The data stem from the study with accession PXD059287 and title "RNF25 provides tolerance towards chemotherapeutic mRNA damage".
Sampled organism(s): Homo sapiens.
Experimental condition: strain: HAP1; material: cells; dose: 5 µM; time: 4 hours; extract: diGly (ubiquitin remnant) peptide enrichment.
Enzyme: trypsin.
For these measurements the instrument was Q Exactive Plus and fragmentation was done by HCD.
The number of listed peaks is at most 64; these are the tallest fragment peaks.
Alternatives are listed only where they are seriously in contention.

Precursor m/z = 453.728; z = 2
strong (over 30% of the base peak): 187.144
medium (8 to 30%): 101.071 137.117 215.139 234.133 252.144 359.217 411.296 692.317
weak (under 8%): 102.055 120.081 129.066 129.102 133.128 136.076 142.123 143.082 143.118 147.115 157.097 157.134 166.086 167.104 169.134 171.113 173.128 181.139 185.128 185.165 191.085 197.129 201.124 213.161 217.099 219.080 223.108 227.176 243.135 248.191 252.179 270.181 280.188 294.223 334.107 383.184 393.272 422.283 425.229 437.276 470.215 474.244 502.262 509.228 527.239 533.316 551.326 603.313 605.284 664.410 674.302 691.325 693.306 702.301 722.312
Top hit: TLSMDK(+8.01)GF
Probability: 0.99
Elemental formula: C33[13C]6H63N7[15N]2O13S
Calculated monoisotopic mass: 905.4408 Da
Cleavages seen: 6 of 7
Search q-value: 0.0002
Taxon: Homo sapiens
Observed mass: 905.441 Da
Fragment annotation: a2 = 187.144 | y6 = 692.317 | internal DK(+8.01) = 252.144 | b2 = 215.139 | y3 = 359.217 | y4 = 474.244 | internal SM-CO = 191.085 | internal SM = 219.080 | internal SMD = 334.107 | imm(F) = 120.081 | y5 = 605.284 | internal SMDK(+8.01) = 470.215 | b2-H2O = 197.129 | y6-H2O = 674.302 | y1 = 166.086 | internal LS-CO = 173.128 | internal LS = 201.124 | internal MDK(+8.01) = 383.184 | y2 = 223.108